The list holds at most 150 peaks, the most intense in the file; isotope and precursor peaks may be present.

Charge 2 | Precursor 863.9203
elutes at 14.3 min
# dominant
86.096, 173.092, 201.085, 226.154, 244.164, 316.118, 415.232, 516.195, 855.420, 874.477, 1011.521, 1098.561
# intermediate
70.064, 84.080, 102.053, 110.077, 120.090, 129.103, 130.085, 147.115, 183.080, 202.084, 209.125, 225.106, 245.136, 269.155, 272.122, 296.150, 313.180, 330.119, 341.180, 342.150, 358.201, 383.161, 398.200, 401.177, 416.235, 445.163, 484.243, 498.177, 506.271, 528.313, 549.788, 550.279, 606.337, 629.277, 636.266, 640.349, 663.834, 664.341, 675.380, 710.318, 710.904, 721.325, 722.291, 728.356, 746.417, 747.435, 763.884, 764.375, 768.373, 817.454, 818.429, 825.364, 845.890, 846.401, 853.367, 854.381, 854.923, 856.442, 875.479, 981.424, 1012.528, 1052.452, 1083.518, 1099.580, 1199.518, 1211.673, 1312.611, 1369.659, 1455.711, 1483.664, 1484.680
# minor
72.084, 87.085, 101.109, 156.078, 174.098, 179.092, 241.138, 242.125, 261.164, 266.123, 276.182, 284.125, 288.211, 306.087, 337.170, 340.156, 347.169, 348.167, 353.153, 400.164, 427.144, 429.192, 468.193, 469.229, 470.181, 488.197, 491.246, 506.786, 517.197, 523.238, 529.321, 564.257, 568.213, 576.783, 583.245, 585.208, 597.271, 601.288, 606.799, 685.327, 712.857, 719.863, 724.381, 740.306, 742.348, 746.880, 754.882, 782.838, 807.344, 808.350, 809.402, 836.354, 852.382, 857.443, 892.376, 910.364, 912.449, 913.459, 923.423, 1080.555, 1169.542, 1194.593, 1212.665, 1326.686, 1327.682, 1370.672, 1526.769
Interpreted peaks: y1 +K = 147.115, y2 +P = 244.164, y3 +N = 358.201, y4 +G = 415.232, y5 +L = 528.313, y6 +F = 675.380, y7 +A = 746.417, y8 +A = 817.454, y9 +G = 874.477, y10 +H = 1011.521, y10^2+ = 506.271, y11 +S = 1098.561, y11^2+ = 549.788, y12 +I = 1211.673, y12^2+ = 606.337, y13 +D = 1326.686, y13^2+ = 663.834, y14 +E = 1455.711, y14^2+ = 728.356, y15 +A = 1526.769, y15^2+ = 763.884, b2 +AE = 201.085, b3 +A = 272.122, b4 +E = 401.177, b5 +D = 516.195, b6 +I = 629.277, b8 +SH = 853.367, b9 +G = 910.364, b10 +A = 981.424, b11 +A = 1052.452, b12 +F = 1199.518, b13 +L = 1312.611, b14 +G = 1369.659, b14^2+ = 685.327, b15 +N = 1483.664, b15^2+ = 742.348, y1-H2O = 129.103, y1-NH3 = 130.085, y2-H2O = 226.154, y3-NH3 = 341.180, y4-NH3 = 398.200, y11-H2O = 1080.555, y12-NH3 = 1194.593, y14-NH3^2+ = 719.863, y15-H2O^2+ = 754.882, b2-H2O = 183.080, b4-H2O = 383.161, b5-H2O = 498.177, b9-H2O = 892.376, a2 = 173.092, a5 = 488.197, a6 = 601.288, a8 = 825.364, precursor-H2O^2+ = 854.923, precursor-NH3^2+ = 855.420, internal-FL = 261.164, internal-HGA = 266.123, internal-AED = 316.118, internal-GAAF = 347.169, internal-SHGA = 353.153, internal-AEDI = 429.192, imm. P = 70.064, imm. K-NH3 = 84.080, imm. L/I = 86.096, imm. K = 101.109, imm. E = 102.053, a2 isotope = 174.098, y4 isotope = 416.235, b5 isotope = 517.197, y5 isotope = 529.321, y13^2+ isotope = 664.341, y15^2+ isotope = 764.375, b8 isotope = 854.381, y9 isotope = 875.479, y10 isotope = 1012.528, y11 isotope = 1099.580, y12 isotope = 1212.665, y13 isotope = 1327.682, b14 isotope = 1370.672, b15 isotope = 1484.680
Ranking:
#1 AEAEDISHGAAFLGNPK [firm, 99%]
Modified residues: none
Precursor mass error: -3.6 ppm
Source protein: L-lactate dehydrogenase A-like 6A (411189, A0A7M7R5B5)
Neutral mass: 1725.826 Da
Order not fixed by the main ion series: A1-E2

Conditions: The sample derives from Apis mellifera. Recorded for this sample: material: sperm; time: adult male, 2-3 weeks after emergence; method: MudPIT, strong cation exchange then C18, Agilent QTOF. The protease used was trypsin.